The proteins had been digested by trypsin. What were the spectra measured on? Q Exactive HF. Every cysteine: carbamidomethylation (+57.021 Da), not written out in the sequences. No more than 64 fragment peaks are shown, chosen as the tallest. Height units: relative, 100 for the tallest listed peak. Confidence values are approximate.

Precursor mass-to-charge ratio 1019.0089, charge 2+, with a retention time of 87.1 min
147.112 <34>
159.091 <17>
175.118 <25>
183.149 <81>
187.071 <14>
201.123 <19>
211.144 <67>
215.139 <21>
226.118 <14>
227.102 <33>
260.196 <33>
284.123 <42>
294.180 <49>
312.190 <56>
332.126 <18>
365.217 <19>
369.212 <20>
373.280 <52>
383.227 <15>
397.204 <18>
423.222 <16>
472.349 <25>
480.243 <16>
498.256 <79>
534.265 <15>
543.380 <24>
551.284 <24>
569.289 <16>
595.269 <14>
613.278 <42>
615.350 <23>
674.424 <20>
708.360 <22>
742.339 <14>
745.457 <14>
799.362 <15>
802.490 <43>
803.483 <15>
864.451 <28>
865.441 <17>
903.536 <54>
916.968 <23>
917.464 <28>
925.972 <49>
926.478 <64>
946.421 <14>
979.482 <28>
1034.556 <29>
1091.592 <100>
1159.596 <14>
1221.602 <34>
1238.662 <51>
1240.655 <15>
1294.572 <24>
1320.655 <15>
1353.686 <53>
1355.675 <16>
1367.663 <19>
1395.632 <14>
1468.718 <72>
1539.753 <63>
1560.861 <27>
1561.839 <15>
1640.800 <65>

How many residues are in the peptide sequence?
20 residues long.

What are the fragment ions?
m/z 147.11: y1
m/z 183.15: PL-CO internal
m/z 187.07: b2
m/z 211.14: PL internal
m/z 215.14: LT internal
m/z 227.10: EP internal
m/z 260.20: y2
m/z 284.12: b3
m/z 294.18: PLT-H2O internal
m/z 312.19: PLT internal
m/z 369.21: a4
m/z 373.28: y3
m/z 383.23: PLTA internal
m/z 397.20: b4
m/z 472.35: y4
m/z 480.24: b5-H2O
m/z 498.26: b5
m/z 543.38: y5
m/z 551.28: b6-H2O
m/z 569.29: b6
m/z 613.28: PLTADD internal
m/z 674.42: y6
m/z 745.46: y7
m/z 802.49: y8
m/z 903.54: y9
m/z 916.97: y18-H2O++
m/z 917.46: y18-NH3++
m/z 925.97: y18++
m/z 926.48: y18++ isotope
m/z 946.42: b9
m/z 1091.59: y11
m/z 1238.66: y12
m/z 1353.69: y13
m/z 1468.72: y14
m/z 1539.75: y15
m/z 1640.80: y16

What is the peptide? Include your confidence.
GEPLTADDFGMTGAMAVLLK
Assignment confidence: firm

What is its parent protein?
C-1-tetrahydrofolate synthase, cytoplasmic (A0A7M7QCK2), residues 613 to 632 (shared; other genes: 1).